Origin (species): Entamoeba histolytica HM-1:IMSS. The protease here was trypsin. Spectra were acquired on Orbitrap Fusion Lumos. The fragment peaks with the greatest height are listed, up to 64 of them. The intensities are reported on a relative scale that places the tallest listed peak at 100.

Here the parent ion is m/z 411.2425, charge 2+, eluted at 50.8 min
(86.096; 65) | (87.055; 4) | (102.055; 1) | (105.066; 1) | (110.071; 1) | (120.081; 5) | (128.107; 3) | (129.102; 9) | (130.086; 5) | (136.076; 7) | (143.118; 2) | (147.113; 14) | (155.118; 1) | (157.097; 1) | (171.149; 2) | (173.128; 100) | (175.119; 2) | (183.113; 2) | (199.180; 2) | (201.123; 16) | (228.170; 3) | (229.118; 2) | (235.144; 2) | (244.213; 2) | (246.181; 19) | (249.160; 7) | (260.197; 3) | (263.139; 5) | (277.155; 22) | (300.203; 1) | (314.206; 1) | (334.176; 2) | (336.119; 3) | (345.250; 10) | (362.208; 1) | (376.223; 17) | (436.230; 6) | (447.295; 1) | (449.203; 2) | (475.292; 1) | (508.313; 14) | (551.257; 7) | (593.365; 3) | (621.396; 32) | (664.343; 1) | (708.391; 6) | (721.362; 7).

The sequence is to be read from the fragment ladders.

Neutral precursor mass: 820.470 Da, from m/z 411.2425 at charge 2+.

Reading the y ions from the C-terminus, with water plus a proton (19.018) as the start:
y1 147.113: +128.095 = K
y2 260.197: +113.084 = L/I
y(n) 593.365: +333.168 = residues not identified by this step
y(n) 708.391: +115.026 = D
The whole peptide (MH+) lies 113.09 above the last y ion, matching L/I

b series | from N-terminus | start H+ (1.007):
b2 229.118: +228.111 = a gap that may be D + L/I, or E + V, or M + P (this step gives no order)
b4 449.203: +220.085 = a gap that may be G + Y (this step gives no order)
End of the b ladder to MH+ - H2O: 354.26 = residues not identified by this step

The complement of y 260.197 lies 113.09 from b 449.203: L/I

Reading, N- to C-terminus: LD[220.085 Da]LLK (unresolved stretches are given as masses). L stands for leucine or isoleucine, which have the same mass.

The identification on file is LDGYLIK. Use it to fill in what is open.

Gap 220.085 -> GY (220.085)
Total: 820.469 Da calculated, 820.470 Da from the precursor.

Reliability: 90%
Runners-up: ISFDVIK, 5%
Fragment matches, taking the likeliest candidate: 86.096 = imm. L/I, 129.102 = y1-H2O, 130.086 = y1-NH3, 136.076 = imm. Y, 147.113 = y1, 201.123 = a2, 229.118 = b2, 260.197 = y2, 334.176 = int(GYL), 336.119 = int(DGY), 449.203 = b4, 593.365 = y5, 708.391 = y6
Likely also present: SIIYVVK/2 at m/z 411.26, with 246.181 = y2, 314.206 = b3, 345.250 = y3, 508.313 = y4, 621.396 = y5